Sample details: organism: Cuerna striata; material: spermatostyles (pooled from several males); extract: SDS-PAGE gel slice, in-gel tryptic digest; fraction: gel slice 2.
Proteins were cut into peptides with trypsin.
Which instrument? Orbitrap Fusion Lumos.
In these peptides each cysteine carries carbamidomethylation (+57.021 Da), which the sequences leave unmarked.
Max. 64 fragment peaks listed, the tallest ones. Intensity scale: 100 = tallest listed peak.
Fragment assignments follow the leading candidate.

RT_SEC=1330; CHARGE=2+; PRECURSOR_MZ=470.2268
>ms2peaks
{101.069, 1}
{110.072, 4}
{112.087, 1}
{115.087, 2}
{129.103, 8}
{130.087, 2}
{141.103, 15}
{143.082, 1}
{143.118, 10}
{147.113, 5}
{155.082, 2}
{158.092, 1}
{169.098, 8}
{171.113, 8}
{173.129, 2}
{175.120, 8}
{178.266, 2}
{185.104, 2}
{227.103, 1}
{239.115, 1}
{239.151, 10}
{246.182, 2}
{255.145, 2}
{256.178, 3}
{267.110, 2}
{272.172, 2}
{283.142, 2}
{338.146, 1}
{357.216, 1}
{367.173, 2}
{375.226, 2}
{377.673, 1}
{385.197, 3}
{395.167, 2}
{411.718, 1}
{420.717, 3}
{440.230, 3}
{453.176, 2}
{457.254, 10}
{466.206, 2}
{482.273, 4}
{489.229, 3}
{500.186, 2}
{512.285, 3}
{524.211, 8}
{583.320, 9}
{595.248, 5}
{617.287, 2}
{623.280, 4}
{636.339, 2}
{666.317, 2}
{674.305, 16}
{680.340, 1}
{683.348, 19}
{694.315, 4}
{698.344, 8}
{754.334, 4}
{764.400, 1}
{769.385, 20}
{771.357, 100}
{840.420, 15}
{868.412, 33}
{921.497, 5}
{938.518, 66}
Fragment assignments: [(175.12, "y1"), (272.17, "y2"), (489.23, "y4"), (617.29, "y5"), (674.31, "y6"), (771.36, "y7"), (868.41, "y8"), (169.10, "b2"), (158.09, "y1-NH3"), (255.15, "y2-NH3"), (754.33, "y7-NH3"), (377.67, "y7-NH3 2+"), (141.10, "a2"), (155.08, "internal-PG"), (283.14, "internal-PGQ"), (112.09, "immonium R-NH3")]
ID: APPGQGCPR
Posterior probability: 99%
PTMs: only the fixed ones | Molecular formula: C38H62N14O12S | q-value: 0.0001 | Protein match: LIM zinc-binding domain-containing protein (g.33742, A0A1B6FUU7) | Location: 109-117
Probable second peptide in the scan: VAADAHEVK/2 at m/z 470.25, with y1 147.11, b2 171.11, y2 246.18, y3 375.23, y4 512.29, y5 583.32, b7 694.32, y6 698.34, y7 769.39, y8 840.42